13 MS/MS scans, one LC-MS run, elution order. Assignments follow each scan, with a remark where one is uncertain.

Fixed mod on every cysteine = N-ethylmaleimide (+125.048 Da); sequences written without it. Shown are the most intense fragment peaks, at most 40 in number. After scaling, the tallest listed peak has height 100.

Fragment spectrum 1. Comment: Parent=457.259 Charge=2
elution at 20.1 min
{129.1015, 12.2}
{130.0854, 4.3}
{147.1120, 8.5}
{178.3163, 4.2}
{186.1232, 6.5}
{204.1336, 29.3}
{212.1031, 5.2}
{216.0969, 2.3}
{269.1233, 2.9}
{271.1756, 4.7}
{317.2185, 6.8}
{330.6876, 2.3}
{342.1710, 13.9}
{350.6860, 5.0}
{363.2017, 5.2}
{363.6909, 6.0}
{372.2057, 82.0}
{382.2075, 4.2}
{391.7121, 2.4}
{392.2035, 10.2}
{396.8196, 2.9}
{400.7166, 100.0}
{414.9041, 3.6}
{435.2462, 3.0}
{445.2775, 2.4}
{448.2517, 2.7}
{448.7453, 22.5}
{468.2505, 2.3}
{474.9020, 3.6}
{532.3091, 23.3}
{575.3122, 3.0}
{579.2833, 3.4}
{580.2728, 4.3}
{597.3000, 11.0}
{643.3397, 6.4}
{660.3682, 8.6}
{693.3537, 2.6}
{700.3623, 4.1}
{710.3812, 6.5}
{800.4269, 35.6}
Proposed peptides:
1. LGT(-18.01)QSQIGK, very likely
Calculated monoisotopic mass: 912.5029 Da; Bonds covered: 8 of 8
Peak labels:
* 129.10 = y1-H2O
* 130.09 = y1-NH3
* 147.11 = y1
* 186.12 = y2-H2O
* 204.13 = y2
* 212.10 = T(-18.01)Q internal
* 216.10 = QS internal
* 269.12 = GT(-18.01)Q internal
* 317.22 = y3
* 330.69 = y6++
* 363.20 = y7-H2O++
* 363.69 = y7-NH3++
* 372.21 = y7++
* 382.21 = b4
* 391.71 = y8-H2O++
* 392.20 = y8-NH3++
* 400.72 = y8++
* 445.28 = y4
* 448.25 = precursor-H2O++
* 448.75 = precursor-NH3++
* 532.31 = y5
* 579.28 = b6-H2O
* 580.27 = b6-NH3
* 597.30 = b6
* 643.34 = y6-NH3
* 660.37 = y6
* 693.35 = b7-NH3
* 710.38 = b7
* 800.43 = y8

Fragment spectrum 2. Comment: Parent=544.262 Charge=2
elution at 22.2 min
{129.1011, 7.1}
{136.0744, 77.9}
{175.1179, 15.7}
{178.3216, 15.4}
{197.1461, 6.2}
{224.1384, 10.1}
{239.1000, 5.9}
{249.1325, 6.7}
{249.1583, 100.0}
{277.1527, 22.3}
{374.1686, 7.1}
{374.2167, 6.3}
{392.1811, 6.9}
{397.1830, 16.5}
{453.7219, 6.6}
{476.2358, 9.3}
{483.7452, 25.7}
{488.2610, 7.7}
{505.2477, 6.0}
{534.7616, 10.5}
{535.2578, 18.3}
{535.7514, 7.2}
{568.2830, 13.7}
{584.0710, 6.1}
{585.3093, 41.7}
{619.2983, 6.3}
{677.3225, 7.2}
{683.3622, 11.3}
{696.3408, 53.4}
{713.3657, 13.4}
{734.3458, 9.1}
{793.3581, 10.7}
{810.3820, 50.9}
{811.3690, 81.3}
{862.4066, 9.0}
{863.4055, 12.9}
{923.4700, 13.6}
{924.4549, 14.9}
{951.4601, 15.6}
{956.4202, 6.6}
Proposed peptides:
1. YLDQ(-17.03)PNAQR, likely
Peak labels:
* 136.07 = Imm-Y
* 175.12 = y1
* 249.16 = a2
* 277.15 = b2
* 374.17 = b3-H2O
* 374.22 = y3
* 392.18 = b3
* 397.18 = y7-H2O++
* 453.72 = y8-H2O++
* 488.26 = y4
* 535.26 = precursor-H2O++
* 535.75 = precursor-NH3++
* 568.28 = y5-NH3
* 585.31 = y5
* 696.34 = y6
* 793.36 = y7-H2O
* 811.37 = y7
* 924.45 = y8

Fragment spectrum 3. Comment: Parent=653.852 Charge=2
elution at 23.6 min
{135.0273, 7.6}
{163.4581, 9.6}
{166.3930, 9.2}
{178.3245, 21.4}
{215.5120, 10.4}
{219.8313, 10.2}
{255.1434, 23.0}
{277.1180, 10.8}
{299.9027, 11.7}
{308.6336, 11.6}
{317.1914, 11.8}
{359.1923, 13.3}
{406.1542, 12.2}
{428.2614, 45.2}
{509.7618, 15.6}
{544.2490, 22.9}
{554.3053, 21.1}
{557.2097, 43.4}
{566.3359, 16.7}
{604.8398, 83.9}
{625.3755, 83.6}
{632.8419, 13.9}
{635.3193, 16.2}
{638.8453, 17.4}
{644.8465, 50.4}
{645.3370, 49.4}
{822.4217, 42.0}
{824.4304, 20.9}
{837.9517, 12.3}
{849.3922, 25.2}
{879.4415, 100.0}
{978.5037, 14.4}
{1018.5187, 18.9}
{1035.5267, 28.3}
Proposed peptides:
1. SALRGPGAGGPGGPR, very likely
Calculated monoisotopic mass: 1305.6902 Da; Bonds covered: 5 of 14
Peak labels:
* 255.14 = y2-NH3
* 428.26 = b4
* 509.76 = b13-NH3++
* 644.85 = precursor-H2O++
* 645.34 = precursor-NH3++
* 822.42 = y10
* 824.43 = b10
* 879.44 = y11
* 978.50 = b12
* 1018.52 = b13-NH3
* 1035.53 = b13

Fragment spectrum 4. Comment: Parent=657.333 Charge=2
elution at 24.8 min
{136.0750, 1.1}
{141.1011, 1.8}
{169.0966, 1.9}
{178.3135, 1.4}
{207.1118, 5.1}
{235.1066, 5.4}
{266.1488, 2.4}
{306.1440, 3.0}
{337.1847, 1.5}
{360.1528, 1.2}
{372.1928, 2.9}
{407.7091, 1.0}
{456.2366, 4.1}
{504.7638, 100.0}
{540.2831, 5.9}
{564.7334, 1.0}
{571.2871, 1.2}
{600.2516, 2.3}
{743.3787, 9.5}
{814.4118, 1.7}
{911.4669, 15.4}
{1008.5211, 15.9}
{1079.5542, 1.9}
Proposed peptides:
1. AYAPPAPQQSQR, very likely
Calculated monoisotopic mass: 1312.6524 Da; Bonds covered: 5 of 11
Peak labels:
* 136.08 = Imm-Y
* 141.10 = AP-CO internal
* 169.10 = AP internal
* 207.11 = a2
* 235.11 = b2
* 266.15 = APP internal
* 306.14 = b3
* 337.18 = APPA internal
* 372.19 = y6++
* 407.71 = y7++
* 456.24 = y8++
* 504.76 = y9++
* 540.28 = y10++
* 571.29 = b6
* 743.38 = y6
* 814.41 = y7
* 911.47 = y8
* 1008.52 = y9
* 1079.55 = y10

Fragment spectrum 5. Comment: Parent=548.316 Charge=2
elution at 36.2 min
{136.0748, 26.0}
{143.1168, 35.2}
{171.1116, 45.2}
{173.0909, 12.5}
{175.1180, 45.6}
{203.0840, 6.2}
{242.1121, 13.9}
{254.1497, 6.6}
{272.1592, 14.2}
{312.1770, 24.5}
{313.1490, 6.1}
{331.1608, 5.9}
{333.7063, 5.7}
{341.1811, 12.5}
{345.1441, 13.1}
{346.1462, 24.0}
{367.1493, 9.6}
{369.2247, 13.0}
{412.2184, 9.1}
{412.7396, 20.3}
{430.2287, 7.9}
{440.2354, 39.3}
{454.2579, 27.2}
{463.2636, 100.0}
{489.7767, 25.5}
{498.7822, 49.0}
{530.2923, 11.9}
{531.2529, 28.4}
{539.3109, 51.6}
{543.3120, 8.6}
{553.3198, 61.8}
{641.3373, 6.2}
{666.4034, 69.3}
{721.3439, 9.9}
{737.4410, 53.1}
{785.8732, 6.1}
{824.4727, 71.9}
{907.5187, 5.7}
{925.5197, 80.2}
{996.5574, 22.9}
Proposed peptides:
1. VATSALLQHR, near certain
Calculated monoisotopic mass: 1094.6196 Da; Bonds covered: 9 of 9
Peak labels:
* 143.12 = a2
* 171.11 = b2
* 173.09 = AT internal
* 175.12 = y1
* 254.15 = b3-H2O
* 272.16 = b3
* 312.18 = y2
* 331.16 = ATSA internal
* 333.71 = y5++
* 341.18 = b4-H2O
* 369.22 = y6++
* 412.22 = b5-H2O
* 412.74 = y7++
* 430.23 = b5
* 440.24 = y3
* 454.26 = y8-H2O++
* 463.26 = y8++
* 489.78 = y9-H2O++
* 498.78 = y9++
* 539.31 = precursor-H2O++
* 543.31 = b6
* 553.32 = y4
* 666.40 = y5
* 737.44 = y6
* 824.47 = y7
* 925.52 = y8
* 996.56 = y9

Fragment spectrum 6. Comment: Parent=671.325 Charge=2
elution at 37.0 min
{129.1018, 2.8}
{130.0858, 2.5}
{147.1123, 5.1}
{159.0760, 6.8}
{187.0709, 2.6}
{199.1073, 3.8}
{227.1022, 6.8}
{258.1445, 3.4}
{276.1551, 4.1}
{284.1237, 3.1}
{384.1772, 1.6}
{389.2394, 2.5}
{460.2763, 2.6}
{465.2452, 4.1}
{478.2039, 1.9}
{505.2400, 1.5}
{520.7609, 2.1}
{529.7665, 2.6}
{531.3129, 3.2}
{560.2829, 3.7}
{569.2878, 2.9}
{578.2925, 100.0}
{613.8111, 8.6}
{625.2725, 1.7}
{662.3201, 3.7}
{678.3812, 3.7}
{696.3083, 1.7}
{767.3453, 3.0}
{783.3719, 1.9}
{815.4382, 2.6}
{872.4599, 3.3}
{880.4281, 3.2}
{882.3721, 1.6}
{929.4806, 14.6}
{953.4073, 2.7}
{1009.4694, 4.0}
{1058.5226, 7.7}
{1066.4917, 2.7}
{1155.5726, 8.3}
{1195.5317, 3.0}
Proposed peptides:
1. DAPEGGHFAALEK, near certain
Calculated monoisotopic mass: 1340.6361 Da; Bonds covered: 12 of 12
Peak labels:
* 129.10 = y1-H2O
* 130.09 = y1-NH3
* 147.11 = y1
* 159.08 = a2
* 187.07 = b2
* 199.11 = PE-CO internal
* 227.10 = PE internal
* 258.14 = y2-H2O
* 276.16 = y2
* 284.12 = b3
* 389.24 = y3
* 460.28 = y4
* 465.25 = y9++
* 478.20 = PEGGH internal
* 520.76 = y10-H2O++
* 529.77 = y10++
* 531.31 = y5
* 569.29 = y11-H2O++
* 578.29 = y11++
* 613.81 = y12++
* 625.27 = PEGGHF internal
* 662.32 = precursor-H2O++
* 678.38 = y6
* 815.44 = y7
* 872.46 = y8
* 882.37 = b9
* 929.48 = y9
* 953.41 = b10
* 1058.52 = y10
* 1066.49 = b11
* 1155.57 = y11
* 1195.53 = b12

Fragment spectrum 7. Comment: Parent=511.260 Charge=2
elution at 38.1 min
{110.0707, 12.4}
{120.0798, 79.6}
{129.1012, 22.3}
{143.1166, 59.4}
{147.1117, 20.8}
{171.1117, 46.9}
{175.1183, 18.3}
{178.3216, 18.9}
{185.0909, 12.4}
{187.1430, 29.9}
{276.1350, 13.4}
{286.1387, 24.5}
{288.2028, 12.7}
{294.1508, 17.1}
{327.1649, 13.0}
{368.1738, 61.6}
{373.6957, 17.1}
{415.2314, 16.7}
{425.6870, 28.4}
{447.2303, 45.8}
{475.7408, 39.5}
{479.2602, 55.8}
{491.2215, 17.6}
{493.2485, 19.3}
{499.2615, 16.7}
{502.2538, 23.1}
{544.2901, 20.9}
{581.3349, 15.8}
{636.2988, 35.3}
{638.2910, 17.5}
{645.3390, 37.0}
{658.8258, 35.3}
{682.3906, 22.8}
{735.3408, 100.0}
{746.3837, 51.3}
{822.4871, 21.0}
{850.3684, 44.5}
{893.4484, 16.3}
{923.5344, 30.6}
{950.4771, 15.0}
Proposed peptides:
1. AGFTTHLM(+15.99)K, near certain
Calculated monoisotopic mass: 1020.5063 Da; Bonds covered: 7 of 8
Peak labels:
* 110.07 = Imm-H
* 120.08 = Imm-F
* 129.10 = y1-H2O
* 147.11 = y1
* 276.14 = b3
* 294.15 = y2
* 373.70 = y6++
* 415.23 = y7-CH4SO++
* 447.23 = y7++
* 475.74 = y8++
* 479.26 = precursor-CH4SO++
* 502.25 = precursor-H2O++
* 544.29 = y4
* 645.34 = y5
* 682.39 = y6-CH4SO
* 746.38 = y6
* 893.45 = y7
* 950.48 = y8

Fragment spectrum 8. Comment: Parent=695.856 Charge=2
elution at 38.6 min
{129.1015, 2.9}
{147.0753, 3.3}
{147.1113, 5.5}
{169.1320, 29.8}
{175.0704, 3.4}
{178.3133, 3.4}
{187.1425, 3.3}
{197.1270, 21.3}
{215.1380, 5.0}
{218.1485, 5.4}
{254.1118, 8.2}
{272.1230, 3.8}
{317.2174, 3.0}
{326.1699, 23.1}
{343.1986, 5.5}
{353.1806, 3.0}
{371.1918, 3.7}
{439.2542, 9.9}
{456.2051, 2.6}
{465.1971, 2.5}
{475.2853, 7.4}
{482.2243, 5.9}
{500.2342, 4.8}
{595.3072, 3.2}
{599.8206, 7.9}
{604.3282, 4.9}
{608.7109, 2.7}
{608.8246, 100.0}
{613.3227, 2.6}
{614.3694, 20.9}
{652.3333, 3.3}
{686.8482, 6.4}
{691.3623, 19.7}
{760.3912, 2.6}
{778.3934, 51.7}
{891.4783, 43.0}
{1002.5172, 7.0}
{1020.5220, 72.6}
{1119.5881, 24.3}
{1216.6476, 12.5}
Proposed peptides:
1. SSPVELSSEGTVAK, near certain
Calculated monoisotopic mass: 1389.6987 Da; Bonds covered: 12 of 13
Peak labels:
* 129.10 = y1-H2O
* 147.08 = a2
* 147.11 = y1
* 169.13 = PV-CO internal
* 175.07 = b2
* 197.13 = PV internal
* 218.15 = y2
* 254.11 = b3-H2O
* 272.12 = b3
* 317.22 = y3
* 326.17 = PVE internal
* 343.20 = a4
* 353.18 = b4-H2O
* 371.19 = b4
* 439.25 = PVEL internal
* 475.29 = y5
* 482.22 = b5-H2O
* 500.23 = b5
* 595.31 = b6-H2O
* 599.82 = y12-H2O++
* 604.33 = y6
* 608.82 = y12++
* 613.32 = b6
* 652.33 = y13++
* 686.85 = precursor-H2O++
* 691.36 = y7
* 760.39 = y8-H2O
* 778.39 = y8
* 891.48 = y9
* 1002.52 = y10-H2O
* 1020.52 = y10
* 1119.59 = y11
* 1216.65 = y12

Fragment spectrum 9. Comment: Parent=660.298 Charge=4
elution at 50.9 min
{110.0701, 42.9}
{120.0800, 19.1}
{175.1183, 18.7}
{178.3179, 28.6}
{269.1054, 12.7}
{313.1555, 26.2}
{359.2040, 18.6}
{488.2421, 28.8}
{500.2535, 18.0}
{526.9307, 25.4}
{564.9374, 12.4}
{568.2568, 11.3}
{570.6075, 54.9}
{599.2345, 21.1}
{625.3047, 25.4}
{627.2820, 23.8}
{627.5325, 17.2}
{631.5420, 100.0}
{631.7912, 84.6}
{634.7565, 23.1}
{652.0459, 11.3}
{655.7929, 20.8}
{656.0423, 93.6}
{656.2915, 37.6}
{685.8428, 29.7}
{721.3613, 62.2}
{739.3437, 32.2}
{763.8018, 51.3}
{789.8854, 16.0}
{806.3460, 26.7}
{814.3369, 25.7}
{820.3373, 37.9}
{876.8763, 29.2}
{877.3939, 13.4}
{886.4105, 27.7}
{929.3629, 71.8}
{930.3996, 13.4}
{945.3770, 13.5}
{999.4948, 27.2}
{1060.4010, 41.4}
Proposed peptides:
1. N(+0.98)YRESYDMHASNGILFNHESPR, very likely
Calculated monoisotopic mass: 2637.1666 Da; Bonds covered: 14 of 21
Peak labels:
* 110.07 = Imm-H
* 120.08 = Imm-F
* 175.12 = y1
* 269.11 = MH internal
* 313.16 = y5++
* 359.20 = y3
* 488.24 = y4
* 500.25 = y8++
* 526.93 = y14+++
* 570.61 = y15+++
* 599.23 = b9++
* 625.30 = y5
* 631.54 = y21++++
* 631.79 = y21++++ M+1
* 634.76 = b10++
* 655.79 = precursor-H2O++++
* 656.04 = precursor-NH3++++
* 656.29 = precursor-NH3++++ M+1
* 685.84 = y12++
* 721.36 = y13++
* 739.34 = y6
* 763.80 = b13++
* 789.89 = y14++
* 814.34 = b6
* 820.34 = b14++
* 876.88 = b15++
* 886.41 = y7
* 929.36 = b7
* 999.49 = y8
* 1060.40 = b8

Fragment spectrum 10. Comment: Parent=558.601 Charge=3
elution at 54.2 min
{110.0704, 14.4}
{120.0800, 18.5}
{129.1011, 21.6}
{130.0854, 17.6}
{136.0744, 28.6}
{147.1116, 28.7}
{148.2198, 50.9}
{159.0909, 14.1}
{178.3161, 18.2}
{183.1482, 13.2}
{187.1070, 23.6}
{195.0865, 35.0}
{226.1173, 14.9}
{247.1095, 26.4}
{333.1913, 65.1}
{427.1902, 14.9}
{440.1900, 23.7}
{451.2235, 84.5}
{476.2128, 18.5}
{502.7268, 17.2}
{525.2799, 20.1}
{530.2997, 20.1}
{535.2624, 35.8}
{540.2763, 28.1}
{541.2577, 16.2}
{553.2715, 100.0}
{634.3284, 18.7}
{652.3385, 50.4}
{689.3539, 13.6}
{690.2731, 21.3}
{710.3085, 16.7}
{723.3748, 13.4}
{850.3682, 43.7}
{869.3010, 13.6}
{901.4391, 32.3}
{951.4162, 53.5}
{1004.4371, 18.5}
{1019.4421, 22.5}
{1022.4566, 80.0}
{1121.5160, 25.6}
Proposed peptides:
1. GHGSTIVATGT(-18.01)FDDWK, likely
Peak labels:
* 110.07 = Imm-H
* 120.08 = Imm-F
* 129.10 = y1-H2O
* 130.09 = y1-NH3
* 147.11 = y1
* 159.09 = Imm-W
* 195.09 = b2
* 333.19 = y2
* 440.19 = b5
* 476.21 = y8++
* 502.73 = y9-H2O++
* 535.26 = b6-H2O
* 553.27 = b6
* 634.33 = b7-H2O
* 652.34 = b7
* 710.31 = y5
* 723.37 = b8
* 850.37 = y7
* 951.42 = y8
* 1004.44 = y9-H2O
* 1022.46 = y9
* 1121.52 = y10

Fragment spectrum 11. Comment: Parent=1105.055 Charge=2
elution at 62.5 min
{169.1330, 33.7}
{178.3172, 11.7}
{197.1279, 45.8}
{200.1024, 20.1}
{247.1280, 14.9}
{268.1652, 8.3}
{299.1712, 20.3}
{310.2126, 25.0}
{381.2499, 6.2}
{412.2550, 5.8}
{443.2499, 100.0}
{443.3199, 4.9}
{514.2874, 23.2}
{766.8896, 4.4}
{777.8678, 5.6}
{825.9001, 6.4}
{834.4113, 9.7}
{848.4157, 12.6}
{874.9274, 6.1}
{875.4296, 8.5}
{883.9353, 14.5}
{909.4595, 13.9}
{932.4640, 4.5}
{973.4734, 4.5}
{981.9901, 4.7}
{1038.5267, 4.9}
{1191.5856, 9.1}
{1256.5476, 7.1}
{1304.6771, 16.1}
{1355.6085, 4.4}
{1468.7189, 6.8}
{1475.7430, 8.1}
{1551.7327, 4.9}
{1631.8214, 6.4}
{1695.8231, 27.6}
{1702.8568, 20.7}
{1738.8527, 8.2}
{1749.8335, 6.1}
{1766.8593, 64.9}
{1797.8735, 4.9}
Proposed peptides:
1. AQVIVM(+15.99)NHPGQIGNGYAPVLD, very likely
Calculated monoisotopic mass: 2208.0997 Da; Bonds covered: 14 of 20
Peak labels:
* 169.13 = PV-CO internal
* 197.13 = PV internal
* 200.10 = b2
* 247.13 = y2
* 268.17 = APV internal
* 299.17 = b3
* 310.21 = PVL internal
* 381.25 = APVL internal
* 412.26 = b4
* 443.25 = y4
* 514.29 = y5
* 766.89 = b15++
* 848.42 = y8
* 874.93 = b17-H2O++
* 875.43 = b17-NH3++
* 883.94 = b17++
* 909.46 = b8
* 932.46 = b18++
* 973.47 = b19-NH3++
* 981.99 = b19++
* 1038.53 = b20++
* 1191.59 = b11
* 1304.68 = b12
* 1475.74 = b14
* 1631.82 = b16-CH4SO
* 1695.82 = b16
* 1702.86 = b17-CH4SO
* 1749.83 = b17-NH3
* 1766.86 = b17
* 1797.87 = y17

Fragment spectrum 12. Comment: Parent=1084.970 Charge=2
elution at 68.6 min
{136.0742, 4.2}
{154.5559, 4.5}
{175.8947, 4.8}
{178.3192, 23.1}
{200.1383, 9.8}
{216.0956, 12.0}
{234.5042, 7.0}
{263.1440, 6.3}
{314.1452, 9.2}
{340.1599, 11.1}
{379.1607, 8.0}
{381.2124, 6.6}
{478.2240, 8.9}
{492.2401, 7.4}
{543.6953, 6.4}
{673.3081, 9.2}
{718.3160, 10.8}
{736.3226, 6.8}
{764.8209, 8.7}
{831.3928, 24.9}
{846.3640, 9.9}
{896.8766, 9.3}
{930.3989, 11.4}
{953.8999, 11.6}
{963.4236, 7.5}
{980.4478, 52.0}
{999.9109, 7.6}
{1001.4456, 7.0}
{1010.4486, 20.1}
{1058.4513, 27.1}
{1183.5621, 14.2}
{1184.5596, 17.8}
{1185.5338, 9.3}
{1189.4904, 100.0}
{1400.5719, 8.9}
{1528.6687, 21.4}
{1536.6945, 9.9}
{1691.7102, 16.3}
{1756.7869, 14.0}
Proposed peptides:
1. ASDSGVFEHQMPGGQYTNLM, very likely
Calculated monoisotopic mass: 2167.9303 Da; Bonds covered: 9 of 19
Peak labels:
* 136.07 = Imm-Y
* 216.10 = TN internal
* 263.14 = y2
* 340.16 = PGGQ internal
* 379.16 = YTN internal
* 478.22 = y4
* 492.24 = YTNL internal
* 764.82 = b15++
* 846.36 = b16++
* 896.88 = b17++
* 930.40 = b9
* 953.90 = b18++
* 963.42 = y9-NH3
* 980.45 = y9
* 1001.45 = b19-H2O++
* 1010.45 = b19++
* 1058.45 = b10
* 1189.49 = b11
* 1400.57 = b14
* 1528.67 = b15
* 1691.71 = b16

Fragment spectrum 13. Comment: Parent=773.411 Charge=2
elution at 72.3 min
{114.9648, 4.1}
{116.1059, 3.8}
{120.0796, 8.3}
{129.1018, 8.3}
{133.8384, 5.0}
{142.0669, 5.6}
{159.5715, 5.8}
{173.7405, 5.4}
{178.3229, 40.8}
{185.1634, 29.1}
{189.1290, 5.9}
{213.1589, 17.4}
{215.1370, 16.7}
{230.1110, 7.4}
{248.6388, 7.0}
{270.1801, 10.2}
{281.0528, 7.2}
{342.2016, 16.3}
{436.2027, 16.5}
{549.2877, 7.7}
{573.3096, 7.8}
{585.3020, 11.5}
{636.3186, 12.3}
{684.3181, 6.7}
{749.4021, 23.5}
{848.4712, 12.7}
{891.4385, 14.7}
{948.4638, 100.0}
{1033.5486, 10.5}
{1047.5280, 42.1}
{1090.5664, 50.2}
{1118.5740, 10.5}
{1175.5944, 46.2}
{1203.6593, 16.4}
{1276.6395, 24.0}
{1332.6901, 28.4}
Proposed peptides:
1. GVLTGAVGGNFGPFPR, very likely
Calculated monoisotopic mass: 1544.8100 Da; Bonds covered: 7 of 15
Peak labels:
* 120.08 = Imm-F
* 129.10 = a2
* 185.16 = VL-CO internal
* 213.16 = VL internal
* 215.14 = LT internal
* 230.11 = TGA internal
* 270.18 = b3
* 573.31 = y5
* 891.44 = y8
* 948.46 = y9
* 1047.53 = y10
* 1118.57 = y11
* 1175.59 = y12
* 1276.64 = y13

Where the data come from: The study's record names Yarrowia lipolytica and Rhodotorula toruloides. Experimental condition: strain: IFO0880; material: cells; method: label-free data-dependent acquisition, Orbitrap Fusion Lumos. The digesting enzyme was trypsin. The data were collected using HCD fragmentation.